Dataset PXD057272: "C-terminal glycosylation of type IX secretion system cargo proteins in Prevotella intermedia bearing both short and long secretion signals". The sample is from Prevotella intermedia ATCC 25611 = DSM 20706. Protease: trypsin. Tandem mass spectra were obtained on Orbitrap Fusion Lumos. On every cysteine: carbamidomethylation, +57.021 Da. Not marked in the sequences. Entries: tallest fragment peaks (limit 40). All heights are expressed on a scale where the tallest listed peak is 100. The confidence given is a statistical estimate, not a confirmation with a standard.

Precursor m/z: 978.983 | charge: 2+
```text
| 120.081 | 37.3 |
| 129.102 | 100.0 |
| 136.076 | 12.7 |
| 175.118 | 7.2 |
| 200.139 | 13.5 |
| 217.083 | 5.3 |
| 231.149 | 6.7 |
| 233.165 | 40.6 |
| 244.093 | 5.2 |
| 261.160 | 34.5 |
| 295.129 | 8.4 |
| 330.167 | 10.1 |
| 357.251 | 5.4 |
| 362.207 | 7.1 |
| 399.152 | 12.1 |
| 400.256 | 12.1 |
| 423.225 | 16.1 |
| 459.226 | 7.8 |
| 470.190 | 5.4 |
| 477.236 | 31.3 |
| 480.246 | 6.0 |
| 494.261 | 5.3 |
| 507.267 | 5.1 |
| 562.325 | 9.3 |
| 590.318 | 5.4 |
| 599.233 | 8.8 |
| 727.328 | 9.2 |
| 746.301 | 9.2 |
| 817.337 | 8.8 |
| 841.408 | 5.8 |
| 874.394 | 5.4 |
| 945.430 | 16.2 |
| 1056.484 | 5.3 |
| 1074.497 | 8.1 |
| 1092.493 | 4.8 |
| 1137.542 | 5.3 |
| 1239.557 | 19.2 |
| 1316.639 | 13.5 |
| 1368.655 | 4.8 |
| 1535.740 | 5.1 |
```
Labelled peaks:
120.081  imm. F
200.139  internal-AK
217.083  internal-TD
233.165  a_2
261.160  b_2
295.129  y_2
330.167  internal-ITD
362.207  b_3
399.152  internal-PDAD
423.225  y_3
459.226  b_4-18
470.190  internal-PDADA
477.236  b_4
494.261  y_4
562.325  a_5
590.318  b_5
599.233  internal-PDADAE
841.408  y_7
1239.557  y_11
1316.639  b_12
Candidate sequences:
- FITDIKPDADAEFAKFE (99%)
Calculated monoisotopic mass: 1955.9517 Da
Matched intensity: 55%
Bond coverage: 10 of 16
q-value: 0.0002
Residues the ladder does not order: F1-I2, P7-D10, A11-E12, F16-E17